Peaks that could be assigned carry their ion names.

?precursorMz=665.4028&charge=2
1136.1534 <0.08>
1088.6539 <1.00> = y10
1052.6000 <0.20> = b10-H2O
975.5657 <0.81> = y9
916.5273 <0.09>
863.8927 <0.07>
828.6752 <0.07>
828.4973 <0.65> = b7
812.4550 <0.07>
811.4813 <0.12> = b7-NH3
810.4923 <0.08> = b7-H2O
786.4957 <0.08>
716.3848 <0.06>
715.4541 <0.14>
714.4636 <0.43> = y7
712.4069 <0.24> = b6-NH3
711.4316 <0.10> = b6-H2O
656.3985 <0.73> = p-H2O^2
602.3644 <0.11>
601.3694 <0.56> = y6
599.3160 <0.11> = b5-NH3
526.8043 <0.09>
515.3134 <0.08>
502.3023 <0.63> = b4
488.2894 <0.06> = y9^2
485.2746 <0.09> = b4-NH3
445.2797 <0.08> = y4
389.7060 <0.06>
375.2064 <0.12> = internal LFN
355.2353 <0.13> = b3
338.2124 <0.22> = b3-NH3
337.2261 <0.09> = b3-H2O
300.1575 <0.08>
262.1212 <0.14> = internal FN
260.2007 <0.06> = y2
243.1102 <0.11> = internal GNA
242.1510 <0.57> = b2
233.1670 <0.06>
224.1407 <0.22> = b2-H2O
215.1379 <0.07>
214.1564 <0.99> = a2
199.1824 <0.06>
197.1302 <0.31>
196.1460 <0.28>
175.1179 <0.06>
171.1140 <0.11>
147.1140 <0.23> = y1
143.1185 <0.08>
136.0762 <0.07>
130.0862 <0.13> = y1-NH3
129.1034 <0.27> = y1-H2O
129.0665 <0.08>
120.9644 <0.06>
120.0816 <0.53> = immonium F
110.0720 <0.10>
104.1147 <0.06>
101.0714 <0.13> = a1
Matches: {"QILFNLVGNAIK": "70%", "QILFNLVGNALK": "25%"}
These differ only by I and L, which have the same mass.
Measured neutral mass: 1328.791 Da

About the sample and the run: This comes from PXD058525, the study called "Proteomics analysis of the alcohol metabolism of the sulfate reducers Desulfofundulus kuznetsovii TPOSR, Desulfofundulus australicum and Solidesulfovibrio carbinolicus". Recorded for this sample: material: cells; genotype: wild type; treatment: electron donor: methanol; dose: 20 mM; medium: sulfate basal medium with cobalt and vitamin B12; time: mid-exponential phase. Digestion was done with trypsin. Instrument used: Orbitrap Exploris 480. Fragmentation used: HCD.